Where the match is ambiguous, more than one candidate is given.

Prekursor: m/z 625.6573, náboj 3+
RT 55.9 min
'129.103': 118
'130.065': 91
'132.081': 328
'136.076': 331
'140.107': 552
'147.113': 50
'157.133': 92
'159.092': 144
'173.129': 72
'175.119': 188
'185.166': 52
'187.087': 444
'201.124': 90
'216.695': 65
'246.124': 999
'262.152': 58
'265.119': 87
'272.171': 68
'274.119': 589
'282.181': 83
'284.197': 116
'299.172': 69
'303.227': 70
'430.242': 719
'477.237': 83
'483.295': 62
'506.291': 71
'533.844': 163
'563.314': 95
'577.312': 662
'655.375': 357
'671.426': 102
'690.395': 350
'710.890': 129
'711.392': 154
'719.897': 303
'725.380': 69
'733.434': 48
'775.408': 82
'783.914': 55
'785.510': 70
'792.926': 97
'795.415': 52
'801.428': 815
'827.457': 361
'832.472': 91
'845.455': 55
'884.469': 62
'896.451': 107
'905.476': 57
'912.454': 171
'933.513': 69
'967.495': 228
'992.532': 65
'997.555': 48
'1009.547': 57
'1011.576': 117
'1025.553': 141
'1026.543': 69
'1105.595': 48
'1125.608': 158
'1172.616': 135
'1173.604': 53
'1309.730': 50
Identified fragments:
175.119  y1
262.152  y2
430.242  y4
577.312  y5
690.395  y6
827.457  y7
1011.576  y8
506.291  y8^2+
563.314  y9^2+
1309.730  y10
655.375  y10^2+
719.897  y11^2+
801.428  y12^2+
274.119  b2
710.890  y11-H2O^2+
246.124  a2
299.172  internal K(prop)N
477.237  internal YEK(prop)
483.295  internal K(prop)NK(prop)
136.076  imm. Y
159.092  imm. W
711.392  y11-H2O^2+ M+1
Rank 1: SWYEK(prop)NK(prop)HIFPASR
Confidence: 90%
Mods: propionylation on K5 and propionylation on K7
Molecular formula: C88H127N23O23
Calculated monoisotopic mass: 1873.9475 Da
Error: +1.4 ppm
Intensity explained: 59%
Bond coverage: 11 of 13
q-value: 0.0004
Observed mass: 1873.950 Da
Residues the ladder does not order: S1-W2, P11-A12

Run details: Sample source (organism): Homo sapiens. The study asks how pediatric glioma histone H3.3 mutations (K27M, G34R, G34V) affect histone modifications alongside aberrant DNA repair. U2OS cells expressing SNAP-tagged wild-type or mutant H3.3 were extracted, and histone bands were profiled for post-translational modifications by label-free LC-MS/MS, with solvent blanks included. Experimental condition: strain: U2OS; material: cells (histone gel bands from total extract). The peptides come from proteins digested with trypsin. These are HCD spectra acquired on Q Exactive HF.